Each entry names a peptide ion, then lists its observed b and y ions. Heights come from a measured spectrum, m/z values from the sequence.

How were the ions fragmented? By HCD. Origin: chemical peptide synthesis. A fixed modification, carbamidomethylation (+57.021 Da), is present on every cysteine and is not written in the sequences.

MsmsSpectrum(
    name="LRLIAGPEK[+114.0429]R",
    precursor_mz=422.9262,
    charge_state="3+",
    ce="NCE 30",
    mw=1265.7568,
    masses=np.array([175.119, 270.192, 284.202, 312.713, 322.180, 350.690, 383.277, 386.209, 417.257, 496.361, 546.299, 567.398, 624.419, 643.352, 700.374, 771.411, 850.515]),
    heights=np.array([17, 15, 3, 2, 100, 23, 27, 5, 35, 55, 55, 41, 100, 54, 43, 14, 5]),
    assignment=["y1+", "b2+", "b5++", "b6++", "y4++", "y5++", "b3+", "y6++", "y2+", "b4+", "y3+", "b5+", "b6+", "y4+", "y5+", "y6+", "b8+"]
)

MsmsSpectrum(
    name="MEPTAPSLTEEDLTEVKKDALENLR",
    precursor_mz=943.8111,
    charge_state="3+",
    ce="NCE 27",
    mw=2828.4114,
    masses=np.array([175.119, 261.090, 402.246, 530.228, 657.872, 715.410, 822.452, 827.397, 830.437, 886.973, 951.494, 958.532, 1002.018, 1058.560, 1086.627, 1102.076, 1150.603, 1186.121, 1236.645, 1285.171]),
    heights=np.array([2, 15, 1, 10, 1, 4, 4, 2, 4, 2, 2, 4, 7, 5, 1, 6, 100, 13, 11, 27]),
    assignment=["y1+", "b2+", "y3+", "b5+", "y11++", "y6+", "y14++", "b8+", "y7+", "y15++", "y16++", "y8+", "y17++", "y18++", "y9+", "y19++", "y20++", "y21++", "y22++", "y23++"]
)

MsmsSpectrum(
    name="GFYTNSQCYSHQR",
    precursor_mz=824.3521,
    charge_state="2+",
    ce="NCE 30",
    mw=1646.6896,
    masses=np.array([175.119, 205.097, 303.178, 368.160, 440.236, 469.208, 527.268, 533.230, 590.252, 640.775, 690.332, 722.307, 850.362, 978.421, 1065.453, 1179.496, 1280.544, 1345.527]),
    heights=np.array([23, 30, 45, 34, 39, 17, 60, 13, 32, 54, 45, 55, 91, 65, 100, 88, 73, 3]),
    assignment=["y1+", "b2+", "y2+", "b3+", "y3+", "b4+", "y4+", "y8++", "y9++", "y10++", "y5+", "y11++", "y6+", "y7+", "y8+", "y9+", "y10+", "b11+"]
)

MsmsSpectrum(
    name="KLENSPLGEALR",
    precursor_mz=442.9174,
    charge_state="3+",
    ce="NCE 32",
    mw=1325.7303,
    masses=np.array([175.119, 242.186, 273.156, 286.656, 288.203, 335.182, 359.240, 371.229, 378.224, 485.272, 488.283, 545.304, 572.304, 658.388, 669.357, 755.441, 782.441]),
    heights=np.array([12, 1, 2, 1, 4, 1, 24, 2, 4, 4, 9, 100, 44, 17, 3, 4, 1]),
    assignment=["y1+", "b2+", "y5++", "b5++", "y2+", "b6++", "y3+", "b3+", "y7++", "b4+", "y4+", "y5+", "b5+", "y6+", "b6+", "y7+", "b7+"]
)

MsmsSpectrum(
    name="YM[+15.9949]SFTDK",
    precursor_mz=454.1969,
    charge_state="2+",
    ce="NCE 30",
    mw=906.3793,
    masses=np.array([147.113, 262.140, 311.106, 363.187, 372.665, 398.138, 510.256, 597.288, 744.323]),
    heights=np.array([17, 15, 13, 23, 2, 4, 11, 100, 44]),
    assignment=["y1+", "y2+", "b2+", "y3+", "y6++", "b3+", "y4+", "y5+", "y6+"]
)

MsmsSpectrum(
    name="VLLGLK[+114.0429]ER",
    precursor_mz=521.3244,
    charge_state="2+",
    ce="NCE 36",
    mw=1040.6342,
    masses=np.array([175.119, 213.160, 304.162, 330.195, 415.248, 546.299, 659.383, 716.405, 829.489, 942.573]),
    heights=np.array([18, 34, 6, 4, 6, 15, 13, 87, 100, 12]),
    assignment=["y1+", "b2+", "y2+", "y4++", "y6++", "y3+", "y4+", "y5+", "y6+", "y7+"]
)

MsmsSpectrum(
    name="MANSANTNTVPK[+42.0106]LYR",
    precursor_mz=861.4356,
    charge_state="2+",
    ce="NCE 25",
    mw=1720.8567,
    masses=np.array([175.119, 203.085, 317.128, 338.182, 404.160, 451.266, 475.197, 589.240, 621.372, 690.288, 718.425, 760.397, 795.915, 804.331, 817.493, 905.378, 918.541, 1004.447, 1032.584, 1133.631, 1247.674, 1318.711, 1405.743, 1519.786]),
    heights=np.array([4, 4, 7, 8, 6, 6, 7, 4, 2, 4, 100, 4, 1, 2, 13, 3, 15, 7, 21, 18, 32, 10, 6, 1]),
    assignment=["y1+", "b2+", "b3+", "y2+", "b4+", "y3+", "b5+", "b6+", "y4+", "b7+", "y5+", "y13++", "y14++", "b8+", "y6+", "b9+", "y7+", "b10+", "y8+", "y9+", "y10+", "y11+", "y12+", "y13+"]
)

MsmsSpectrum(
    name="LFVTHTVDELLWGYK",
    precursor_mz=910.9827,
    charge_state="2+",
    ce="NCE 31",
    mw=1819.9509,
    masses=np.array([147.113, 261.160, 310.176, 360.228, 367.198, 461.276, 553.277, 598.335, 666.361, 680.848, 699.382, 731.372, 779.445, 780.906, 854.441, 908.488, 1023.515, 1042.520, 1122.583, 1155.604, 1223.631, 1268.688, 1360.690, 1461.737]),
    heights=np.array([35, 100, 23, 23, 70, 8, 59, 9, 25, 54, 23, 49, 8, 40, 19, 17, 42, 22, 56, 44, 92, 37, 45, 24]),
    assignment=["y1+", "b2+", "y2+", "b3+", "y3+", "b4+", "y4+", "b5+", "y5+", "y11++", "b6+", "y12++", "y6+", "y13++", "y14++", "y7+", "y8+", "b9+", "y9+", "b10+", "y10+", "b11+", "y11+", "y12+"]
)

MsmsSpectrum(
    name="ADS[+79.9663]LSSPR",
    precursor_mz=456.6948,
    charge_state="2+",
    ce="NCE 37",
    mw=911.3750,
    masses=np.array([175.119, 187.071, 272.172, 354.070, 359.204, 446.236, 559.320]),
    heights=np.array([14, 9, 18, 4, 21, 100, 19]),
    assignment=["y1+", "b2+", "y2+", "b3+", "y3+", "y4+", "y5+"]
)

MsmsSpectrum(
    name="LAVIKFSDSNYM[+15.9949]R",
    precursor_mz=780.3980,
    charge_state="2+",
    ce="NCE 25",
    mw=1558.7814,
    masses=np.array([175.119, 185.128, 284.197, 397.281, 525.376, 582.261, 599.261, 638.803, 672.444, 686.293, 688.337, 723.856, 801.320, 874.503, 888.352, 1035.420, 1163.515, 1276.599]),
    heights=np.array([4, 20, 74, 27, 3, 32, 4, 38, 20, 29, 22, 10, 8, 20, 41, 100, 42, 9]),
    assignment=["y1+", "b2+", "b3+", "b4+", "b5+", "y9++", "y4+", "y10++", "b6+", "y5+", "y11++", "y12++", "y6+", "b8+", "y7+", "y8+", "y9+", "y10+"]
)

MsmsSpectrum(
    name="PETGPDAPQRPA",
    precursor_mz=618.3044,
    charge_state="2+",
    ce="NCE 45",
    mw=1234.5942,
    masses=np.array([187.108, 227.103, 328.150, 343.209, 471.267, 568.320, 639.357, 754.384, 851.437, 908.458, 1009.506, 1138.549]),
    heights=np.array([10, 48, 5, 7, 5, 53, 100, 13, 16, 24, 23, 9]),
    assignment=["y2+", "b2+", "b3+", "y3+", "y4+", "y5+", "y6+", "y7+", "y8+", "y9+", "y10+", "y11+"]
)

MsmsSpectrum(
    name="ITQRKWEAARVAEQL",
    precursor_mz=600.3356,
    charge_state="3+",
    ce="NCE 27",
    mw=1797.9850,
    masses=np.array([132.102, 215.139, 260.160, 314.200, 343.198, 389.203, 407.240, 471.761, 499.299, 507.280, 542.799, 586.807, 620.849, 627.394, 670.383, 705.902, 715.410, 770.423, 786.447, 792.934, 813.473, 834.452, 843.458, 857.484, 986.527, 1172.606]),
    heights=np.array([36, 9, 8, 2, 3, 2, 13, 17, 1, 6, 2, 2, 6, 13, 4, 19, 2, 99, 6, 19, 2, 100, 37, 15, 6, 2]),
    assignment=["y1+", "b2+", "y2+", "b5++", "b3+", "y3+", "b6++", "b7++", "b4+", "b8++", "b9++", "y10++", "b10++", "b5+", "b11++", "b12++", "y6+", "b13++", "y7+", "y13++", "b6+", "b14++", "y14++", "y8+", "y9+", "y10+"]
)